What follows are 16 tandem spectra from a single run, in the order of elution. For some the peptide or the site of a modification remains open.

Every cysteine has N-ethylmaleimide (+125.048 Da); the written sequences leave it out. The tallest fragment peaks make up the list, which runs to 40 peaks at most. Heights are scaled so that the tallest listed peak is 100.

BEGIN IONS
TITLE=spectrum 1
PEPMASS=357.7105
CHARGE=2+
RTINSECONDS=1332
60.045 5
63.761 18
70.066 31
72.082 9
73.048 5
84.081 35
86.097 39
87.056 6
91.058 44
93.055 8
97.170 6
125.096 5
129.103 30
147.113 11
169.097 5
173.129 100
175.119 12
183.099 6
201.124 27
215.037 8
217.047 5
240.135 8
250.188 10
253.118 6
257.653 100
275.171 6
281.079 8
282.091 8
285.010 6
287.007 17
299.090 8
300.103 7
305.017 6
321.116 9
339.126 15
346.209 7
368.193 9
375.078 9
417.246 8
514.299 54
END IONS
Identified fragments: y1 +K 147.113, y2 +Q 275.171, y3 +A 346.209, y4 +A 417.246, y5 +P 514.299, y5(2+) 257.653, b2 +SL 201.124, y1-H2O 129.103, a1 60.045, a2 173.129, internal-PA 169.097, internal-PAA 240.135, internal-PAAQ 368.193, imm(P) 70.066, imm(K-NH3) 84.081, imm(L/I) 86.097
Proposed peptides:
* SLPAAQK (85%)
Mods: none
Error: -1.0 ppm
Matched intensity: 66%

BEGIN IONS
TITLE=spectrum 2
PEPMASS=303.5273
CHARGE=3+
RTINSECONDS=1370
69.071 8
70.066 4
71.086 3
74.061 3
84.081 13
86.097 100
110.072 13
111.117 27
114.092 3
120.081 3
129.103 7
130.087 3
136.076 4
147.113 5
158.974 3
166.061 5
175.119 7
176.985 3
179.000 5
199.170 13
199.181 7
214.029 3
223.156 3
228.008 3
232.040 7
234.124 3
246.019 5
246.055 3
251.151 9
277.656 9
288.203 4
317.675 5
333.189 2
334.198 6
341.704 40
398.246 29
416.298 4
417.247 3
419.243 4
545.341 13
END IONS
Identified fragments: y1 +K 147.113, y1(2+) 74.061, y3 +IR 416.298, y4 +E 545.341, y5(2+) +H 341.704, y6(2+) +L 398.246, y1-H2O 129.103, y1-NH3 130.087, y5-NH3(2+) 333.189, a2 199.181, internal-LH-CO 223.156, internal-LH 251.151, imm(K-NH3) 84.081, imm(L/I) 86.097, imm(H) 110.072
Proposed peptides:
* ILHEIRK (95%)
Mods: none
Error: -0.3 ppm
Matched intensity: 64%
Protein's organism: Drosophila melanogaster

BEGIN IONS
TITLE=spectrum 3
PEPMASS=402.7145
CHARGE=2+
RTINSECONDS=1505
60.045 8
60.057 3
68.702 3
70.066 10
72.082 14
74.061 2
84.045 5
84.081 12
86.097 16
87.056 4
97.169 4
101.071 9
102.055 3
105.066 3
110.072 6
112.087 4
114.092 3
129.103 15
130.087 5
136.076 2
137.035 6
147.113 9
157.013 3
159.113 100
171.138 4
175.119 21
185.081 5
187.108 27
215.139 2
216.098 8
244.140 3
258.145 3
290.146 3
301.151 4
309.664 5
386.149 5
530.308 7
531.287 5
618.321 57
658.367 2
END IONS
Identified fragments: y1 +R 175.119, y2 +D 290.146, y4 +QI 531.287, y5 +S 618.321, y5(2+) 309.664, b2 +SV 187.108, y5-NH3(2+) 301.151, a1 60.045, a2 159.113, internal-SQ 216.098, imm(V) 72.082, imm(Q-NH3) 84.045, imm(L/I) 86.097, imm(Q) 101.071, imm(R-NH3) 112.087
Proposed peptides:
* SVSQIDR (40%)

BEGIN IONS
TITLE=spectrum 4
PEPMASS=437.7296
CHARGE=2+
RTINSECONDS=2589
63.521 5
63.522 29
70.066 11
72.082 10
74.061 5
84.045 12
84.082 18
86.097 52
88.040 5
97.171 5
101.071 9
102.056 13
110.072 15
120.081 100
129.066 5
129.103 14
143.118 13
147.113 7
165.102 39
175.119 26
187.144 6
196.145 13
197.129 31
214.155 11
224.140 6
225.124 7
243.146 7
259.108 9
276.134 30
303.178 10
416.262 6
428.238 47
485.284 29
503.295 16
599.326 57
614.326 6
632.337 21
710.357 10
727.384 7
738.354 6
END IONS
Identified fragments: y1 +R 175.119, y4 +PNV 485.284, y4(2+) 243.146, y5 +N 599.326, y6 +Q 727.384, b2 +FQ 276.134, y6-NH3 710.357, b2-NH3 259.108, imm(P) 70.066, imm(V) 72.082, imm(Q-NH3) 84.045, imm(Q) 101.071, imm(F) 120.081
Proposed peptides:
* FQNPNVR (80%)

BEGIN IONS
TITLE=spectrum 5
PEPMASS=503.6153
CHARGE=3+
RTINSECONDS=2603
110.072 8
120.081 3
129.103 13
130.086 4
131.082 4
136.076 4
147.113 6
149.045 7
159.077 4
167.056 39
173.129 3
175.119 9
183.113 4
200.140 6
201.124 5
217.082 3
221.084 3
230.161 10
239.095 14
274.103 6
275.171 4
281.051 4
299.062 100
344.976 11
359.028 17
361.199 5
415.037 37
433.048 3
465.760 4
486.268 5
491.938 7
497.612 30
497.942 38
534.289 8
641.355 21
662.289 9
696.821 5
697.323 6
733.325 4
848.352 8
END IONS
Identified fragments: y1 +R 175.119, y3(2+) +KR 230.161, y7(2+) 465.760, y8(2+) +H 534.289, y10(2+) +TL 641.355, a2 200.140, parent-H2O(3+) 497.612, parent-NH3(3+) 497.942, imm(H) 110.072
Proposed peptides:
* QVTLHINEDKRR (70%)

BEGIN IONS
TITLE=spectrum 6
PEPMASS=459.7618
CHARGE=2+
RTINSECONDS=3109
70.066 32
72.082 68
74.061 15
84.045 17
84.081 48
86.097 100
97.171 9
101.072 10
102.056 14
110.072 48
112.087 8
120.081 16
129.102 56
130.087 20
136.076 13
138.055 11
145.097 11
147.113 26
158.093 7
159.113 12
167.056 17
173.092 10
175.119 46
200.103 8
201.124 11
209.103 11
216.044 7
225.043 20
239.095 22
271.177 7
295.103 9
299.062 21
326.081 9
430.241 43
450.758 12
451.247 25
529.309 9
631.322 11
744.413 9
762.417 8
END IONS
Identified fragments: y1 +R 175.119, y6 762.417, b5 631.322, b6 +I 744.413, y1-NH3 158.093, y2-NH3 271.177, parent-H2O(2+) 450.758, parent-NH3(2+) 451.247, imm(P) 70.066, imm(T) 74.061, imm(E-H2O) 84.045, imm(L/I) 86.097, imm(E) 102.056, imm(R-NH3) 112.087, imm(F) 120.081
Proposed peptides:
* RTEPFIR (45%)

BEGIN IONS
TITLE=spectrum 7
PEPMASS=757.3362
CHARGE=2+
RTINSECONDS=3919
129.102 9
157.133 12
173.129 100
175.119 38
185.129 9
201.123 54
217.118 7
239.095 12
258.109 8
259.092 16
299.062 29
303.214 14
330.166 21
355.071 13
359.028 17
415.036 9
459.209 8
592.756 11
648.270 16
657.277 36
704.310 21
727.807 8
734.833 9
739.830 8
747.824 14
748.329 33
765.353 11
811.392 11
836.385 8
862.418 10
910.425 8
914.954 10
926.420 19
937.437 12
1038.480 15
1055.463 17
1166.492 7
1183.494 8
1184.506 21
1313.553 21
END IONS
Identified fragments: none
Proposed peptides: no peptide assigned

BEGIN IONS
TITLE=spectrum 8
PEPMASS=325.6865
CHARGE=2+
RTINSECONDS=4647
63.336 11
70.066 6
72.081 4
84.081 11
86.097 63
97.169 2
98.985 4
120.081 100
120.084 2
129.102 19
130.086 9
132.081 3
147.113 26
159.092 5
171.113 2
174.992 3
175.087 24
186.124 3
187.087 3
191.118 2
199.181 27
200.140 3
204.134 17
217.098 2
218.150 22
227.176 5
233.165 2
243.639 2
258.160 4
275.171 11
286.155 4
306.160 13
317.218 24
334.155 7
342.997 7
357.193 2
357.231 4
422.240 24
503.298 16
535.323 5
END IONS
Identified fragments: none
Proposed peptides: no peptide assigned

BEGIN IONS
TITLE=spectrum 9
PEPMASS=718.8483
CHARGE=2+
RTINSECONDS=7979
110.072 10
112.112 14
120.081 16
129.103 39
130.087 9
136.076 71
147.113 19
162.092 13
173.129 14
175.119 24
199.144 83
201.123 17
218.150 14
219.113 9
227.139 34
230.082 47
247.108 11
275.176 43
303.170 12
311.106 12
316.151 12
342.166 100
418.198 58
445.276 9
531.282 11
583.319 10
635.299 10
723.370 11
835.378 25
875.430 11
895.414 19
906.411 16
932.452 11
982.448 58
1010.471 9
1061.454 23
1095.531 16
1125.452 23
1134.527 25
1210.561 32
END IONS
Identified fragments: none
Proposed peptides: not identified

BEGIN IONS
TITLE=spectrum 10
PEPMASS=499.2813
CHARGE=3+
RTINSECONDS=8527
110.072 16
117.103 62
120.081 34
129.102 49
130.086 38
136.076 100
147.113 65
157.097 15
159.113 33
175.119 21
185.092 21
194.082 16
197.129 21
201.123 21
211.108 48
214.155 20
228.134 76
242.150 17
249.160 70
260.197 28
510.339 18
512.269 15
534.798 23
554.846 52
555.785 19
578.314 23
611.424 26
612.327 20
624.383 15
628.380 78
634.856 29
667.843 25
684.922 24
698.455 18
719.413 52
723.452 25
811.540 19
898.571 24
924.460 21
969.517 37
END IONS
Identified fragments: y1 +K 147.113, y11(2+) 578.314, y12(2+) +I 634.856, b2 +NL 228.134, y1-H2O 129.102, y1-NH3 130.086, b2-NH3 211.108, imm(H) 110.072
Proposed peptides:
* NLIGSILM(+15.99)GHTPVK (60%)

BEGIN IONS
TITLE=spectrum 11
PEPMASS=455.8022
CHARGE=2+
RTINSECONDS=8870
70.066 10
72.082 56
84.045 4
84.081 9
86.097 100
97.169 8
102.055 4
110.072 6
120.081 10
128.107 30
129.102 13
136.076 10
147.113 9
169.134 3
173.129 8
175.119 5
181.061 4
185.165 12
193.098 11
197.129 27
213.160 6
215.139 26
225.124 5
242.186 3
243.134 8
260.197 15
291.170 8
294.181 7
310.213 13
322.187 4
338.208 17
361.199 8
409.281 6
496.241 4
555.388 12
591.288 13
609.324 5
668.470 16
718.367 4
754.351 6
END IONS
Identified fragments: y1 +K 147.113, y2 +L 260.197, y5 +VPV 555.388, y6 +L 668.470, b2 +EL 243.134, y1-H2O 129.102, y2-H2O 242.186, b2-H2O 225.124, b3-H2O 338.208, a1 102.055, a2 215.139, internal-VP-CO 169.134, internal-LV-CO 185.165, internal-VP 197.129, internal-LV 213.160, internal-LVP 310.213, internal-LVPV 409.281, imm(P) 70.066, imm(V) 72.082, imm(E-H2O) 84.045, imm(K-NH3) 84.081, imm(L/I) 86.097
Proposed peptides:
* ELLVPVLK (60%)

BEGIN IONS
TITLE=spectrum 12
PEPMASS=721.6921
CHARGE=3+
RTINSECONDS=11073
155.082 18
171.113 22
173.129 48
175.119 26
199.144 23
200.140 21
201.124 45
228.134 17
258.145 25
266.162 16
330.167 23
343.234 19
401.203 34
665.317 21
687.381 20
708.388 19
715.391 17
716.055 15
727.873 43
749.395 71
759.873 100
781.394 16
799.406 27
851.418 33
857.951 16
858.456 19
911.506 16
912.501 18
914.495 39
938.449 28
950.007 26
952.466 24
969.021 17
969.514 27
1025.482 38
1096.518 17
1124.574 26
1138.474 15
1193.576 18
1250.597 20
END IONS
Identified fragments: none
Proposed peptides: none found

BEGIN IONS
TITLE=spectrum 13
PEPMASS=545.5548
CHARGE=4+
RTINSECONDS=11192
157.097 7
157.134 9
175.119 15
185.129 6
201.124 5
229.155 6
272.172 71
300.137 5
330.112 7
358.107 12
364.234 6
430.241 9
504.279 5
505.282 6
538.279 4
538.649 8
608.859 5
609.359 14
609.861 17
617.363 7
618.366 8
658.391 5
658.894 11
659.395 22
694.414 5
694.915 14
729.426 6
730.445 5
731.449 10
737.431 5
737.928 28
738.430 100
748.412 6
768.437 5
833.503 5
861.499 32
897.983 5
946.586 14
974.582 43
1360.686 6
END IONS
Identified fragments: none
Proposed peptides: no reliable match

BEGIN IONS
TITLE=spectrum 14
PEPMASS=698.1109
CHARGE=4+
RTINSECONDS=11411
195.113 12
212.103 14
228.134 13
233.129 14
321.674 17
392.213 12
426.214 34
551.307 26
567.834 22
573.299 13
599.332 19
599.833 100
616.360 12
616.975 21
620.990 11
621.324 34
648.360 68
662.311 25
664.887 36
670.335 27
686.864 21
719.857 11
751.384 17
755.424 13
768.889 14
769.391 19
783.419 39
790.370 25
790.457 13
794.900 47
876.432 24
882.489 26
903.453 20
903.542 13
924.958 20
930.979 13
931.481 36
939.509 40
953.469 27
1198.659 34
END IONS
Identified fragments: none
Proposed peptides: unidentified

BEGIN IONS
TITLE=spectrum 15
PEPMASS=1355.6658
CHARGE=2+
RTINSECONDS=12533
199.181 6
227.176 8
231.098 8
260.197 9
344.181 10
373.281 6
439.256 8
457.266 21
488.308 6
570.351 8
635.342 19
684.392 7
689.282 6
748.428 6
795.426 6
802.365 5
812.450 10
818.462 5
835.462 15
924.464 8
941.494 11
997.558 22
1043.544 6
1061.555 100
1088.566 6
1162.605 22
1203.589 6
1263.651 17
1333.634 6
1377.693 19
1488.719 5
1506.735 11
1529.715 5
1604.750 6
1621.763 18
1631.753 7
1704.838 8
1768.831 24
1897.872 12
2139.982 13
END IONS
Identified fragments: none
Proposed peptides: none found

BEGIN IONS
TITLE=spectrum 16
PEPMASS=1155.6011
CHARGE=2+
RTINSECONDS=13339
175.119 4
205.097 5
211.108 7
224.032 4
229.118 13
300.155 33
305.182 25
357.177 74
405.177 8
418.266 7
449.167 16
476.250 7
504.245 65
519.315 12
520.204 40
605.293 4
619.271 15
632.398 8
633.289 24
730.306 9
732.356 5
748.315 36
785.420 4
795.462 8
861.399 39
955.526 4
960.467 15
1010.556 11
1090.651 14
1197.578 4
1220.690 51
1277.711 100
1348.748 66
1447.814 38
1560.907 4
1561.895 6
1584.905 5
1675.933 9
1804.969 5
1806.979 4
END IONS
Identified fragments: none
Proposed peptides: unknown

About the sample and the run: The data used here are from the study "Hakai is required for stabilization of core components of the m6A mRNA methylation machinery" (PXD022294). Organism of origin: Drosophila melanogaster. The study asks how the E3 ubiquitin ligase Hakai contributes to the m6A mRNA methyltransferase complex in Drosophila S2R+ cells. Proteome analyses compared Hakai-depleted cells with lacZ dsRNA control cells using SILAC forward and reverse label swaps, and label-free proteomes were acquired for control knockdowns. Digestion was done with trypsin. MS instrument: Q Exactive Plus | fragmentation: HCD.